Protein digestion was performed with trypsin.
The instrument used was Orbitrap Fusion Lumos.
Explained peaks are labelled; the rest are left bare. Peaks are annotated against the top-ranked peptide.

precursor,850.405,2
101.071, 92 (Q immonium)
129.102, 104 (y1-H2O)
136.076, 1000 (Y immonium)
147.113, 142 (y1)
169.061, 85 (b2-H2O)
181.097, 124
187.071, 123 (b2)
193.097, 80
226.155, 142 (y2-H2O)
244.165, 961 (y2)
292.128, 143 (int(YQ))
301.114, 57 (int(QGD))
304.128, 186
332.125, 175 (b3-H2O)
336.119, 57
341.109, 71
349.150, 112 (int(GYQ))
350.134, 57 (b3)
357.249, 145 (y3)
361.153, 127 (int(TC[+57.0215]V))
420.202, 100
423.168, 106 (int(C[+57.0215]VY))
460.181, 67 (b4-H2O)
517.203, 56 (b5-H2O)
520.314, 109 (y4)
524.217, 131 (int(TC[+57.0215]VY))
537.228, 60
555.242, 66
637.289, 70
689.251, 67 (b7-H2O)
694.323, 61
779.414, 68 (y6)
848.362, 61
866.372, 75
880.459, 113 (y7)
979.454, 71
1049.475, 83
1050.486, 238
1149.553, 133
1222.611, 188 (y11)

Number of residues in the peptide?
It has 15 residues.

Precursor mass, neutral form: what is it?
It is 1698.795 Da, since (m/z − 1.00728) × 2 gives that value.

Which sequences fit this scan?
EGYQGDGLTC[+57.0215]VYIPK
Chance of being right: 0.99